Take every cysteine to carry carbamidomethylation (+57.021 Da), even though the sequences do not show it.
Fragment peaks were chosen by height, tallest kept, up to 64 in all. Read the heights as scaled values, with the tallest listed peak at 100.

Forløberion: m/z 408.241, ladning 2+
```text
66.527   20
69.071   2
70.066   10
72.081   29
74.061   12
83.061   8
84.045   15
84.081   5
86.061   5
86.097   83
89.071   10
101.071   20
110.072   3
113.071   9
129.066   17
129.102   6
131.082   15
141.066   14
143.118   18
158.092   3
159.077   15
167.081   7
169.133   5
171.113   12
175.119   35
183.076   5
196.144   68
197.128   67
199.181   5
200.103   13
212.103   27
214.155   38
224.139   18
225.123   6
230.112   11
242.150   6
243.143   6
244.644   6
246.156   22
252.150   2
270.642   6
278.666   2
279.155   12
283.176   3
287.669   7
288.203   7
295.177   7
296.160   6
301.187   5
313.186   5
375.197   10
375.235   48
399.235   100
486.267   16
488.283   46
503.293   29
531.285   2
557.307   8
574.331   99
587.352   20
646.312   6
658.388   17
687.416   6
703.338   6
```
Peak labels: y1 (175.119); y2 (288.203); y3 (375.235); y4 (503.293); y4^2+ (252.150); y5 (574.331); y5^2+ (287.669); y6 (687.416); b2 (242.150); b3 (313.186); y1-NH3 (158.092); y4-NH3 (486.267); y4-H2O^2+ (243.143); y5-NH3 (557.307); y5-H2O^2+ (278.666); y5-NH3^2+ (279.155); b2-H2O (224.139); b2-NH3 (225.123); b3-H2O (295.177); b3-NH3 (296.160); a1 (101.071); a2 (214.155); p-H2O^2+ (399.235); AQ internal (200.103); immonium Q-NH3 (84.045); immonium L/I (86.097)
ID: QIAQSIR
Conf.: 0.99
Elemental formula: C34H62N12O11; Intensity explained: 52%; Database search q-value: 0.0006; From protein: Ankyrin repeat protein 1 (GL50803_0014859, A8B5K6); Precursor neutral mass: 814.467 Da; Order not shown by the fragments: none
Probably mixed in: GTAVIEAR (2+), giving b2 (159.077); b3 (230.112); y2 (246.156); y3 (375.197); y4 (488.283); y5 (587.352); y6 (658.388)

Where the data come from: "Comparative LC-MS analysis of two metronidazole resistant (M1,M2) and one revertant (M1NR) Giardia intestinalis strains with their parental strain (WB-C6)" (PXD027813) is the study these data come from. This one is from Giardia lamblia ATCC 50803. The sample: material: trophozoite cells; medium: TYI-S-33; strain: WB-C6; genotype: parental, metronidazole sensitive. The proteins underwent trypsin digestion. Data were collected with HCD fragmentation on Q Exactive Plus.